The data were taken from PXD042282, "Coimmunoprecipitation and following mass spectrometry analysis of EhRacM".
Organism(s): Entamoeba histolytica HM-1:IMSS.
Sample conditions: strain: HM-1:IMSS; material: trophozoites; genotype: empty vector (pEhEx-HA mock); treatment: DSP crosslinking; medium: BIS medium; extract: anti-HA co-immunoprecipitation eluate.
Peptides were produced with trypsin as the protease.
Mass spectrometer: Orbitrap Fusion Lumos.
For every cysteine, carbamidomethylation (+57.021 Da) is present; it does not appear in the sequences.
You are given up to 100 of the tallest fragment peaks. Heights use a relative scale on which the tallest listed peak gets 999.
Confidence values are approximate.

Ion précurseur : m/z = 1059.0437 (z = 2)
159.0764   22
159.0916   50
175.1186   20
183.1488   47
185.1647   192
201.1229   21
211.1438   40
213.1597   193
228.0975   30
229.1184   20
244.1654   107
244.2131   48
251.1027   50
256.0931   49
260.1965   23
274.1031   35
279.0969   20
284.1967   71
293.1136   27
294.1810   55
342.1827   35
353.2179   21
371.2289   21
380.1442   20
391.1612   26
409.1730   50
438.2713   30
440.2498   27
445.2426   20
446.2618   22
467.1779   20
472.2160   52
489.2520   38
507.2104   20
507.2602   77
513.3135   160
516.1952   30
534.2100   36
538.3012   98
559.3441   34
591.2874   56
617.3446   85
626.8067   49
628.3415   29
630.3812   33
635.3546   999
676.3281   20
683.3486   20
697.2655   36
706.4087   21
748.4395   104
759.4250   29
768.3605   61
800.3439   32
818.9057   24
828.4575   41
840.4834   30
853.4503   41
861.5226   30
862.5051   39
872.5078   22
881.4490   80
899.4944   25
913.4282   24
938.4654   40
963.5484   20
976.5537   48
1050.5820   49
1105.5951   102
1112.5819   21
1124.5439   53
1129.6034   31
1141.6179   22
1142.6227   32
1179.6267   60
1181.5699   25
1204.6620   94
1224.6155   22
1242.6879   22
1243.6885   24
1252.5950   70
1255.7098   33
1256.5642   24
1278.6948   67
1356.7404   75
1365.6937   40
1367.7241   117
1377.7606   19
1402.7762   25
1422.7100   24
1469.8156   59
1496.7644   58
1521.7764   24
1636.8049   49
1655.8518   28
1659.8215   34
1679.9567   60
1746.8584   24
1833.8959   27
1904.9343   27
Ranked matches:
  IVASSYEYVEDILPPFFK: 99%
Mods: none; Elemental formula: C103H149N19O29; Theoretical neutral mass: 2116.0769 Da; Mass error: -1.9 ppm; Share of listed intensity explained: 51%; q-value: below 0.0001; Protein: Orn/Arg/Lys decarboxylase, putative (EHI_098380, C4LXC0); Residues: 211-228; Precursor neutral mass: 2116.073 Da
Peak labels:
ion	m/z
internal AS	159.08
internal LP-CO	183.15
a2	185.16
internal VE-CO	201.12
internal LP	211.14
b2	213.16
internal VE	229.12
internal SY	251.10
b3	284.20
internal YE	293.11
y2	294.18
internal PPF	342.18
b4-H2O	353.22
b4	371.23
internal SYE	380.14
internal ASSY	409.17
b5-H2O	440.25
internal SSYE	467.18
internal PPFF	489.25
internal YVED	507.21
y4	538.30
y5	635.35
y6	748.44
y7	861.52
b8	913.43
y8	976.55
y9	1105.60
y10	1204.66
b11	1256.56
y11	1367.72
y12	1496.76
y13	1659.82
y14	1746.86
y15	1833.90
y16	1904.93
Further peaks fit a co-eluting peptide: AERDPAQIGWGALGVDYVVESTGVFTTIPK (3+, m/z 1059.55): y2 244.17, b4 472.22, y5 559.34, y6 706.41, b7 768.36, y8 862.51, b8 881.45, b9 938.47, y9 963.55, y10 1050.58, b10 1124.54, y11 1179.63, b11 1181.57, y12 1278.69, b13 1365.69, y13 1377.76, b14 1422.71, b15 1521.78, b16 1636.80, y15 1655.85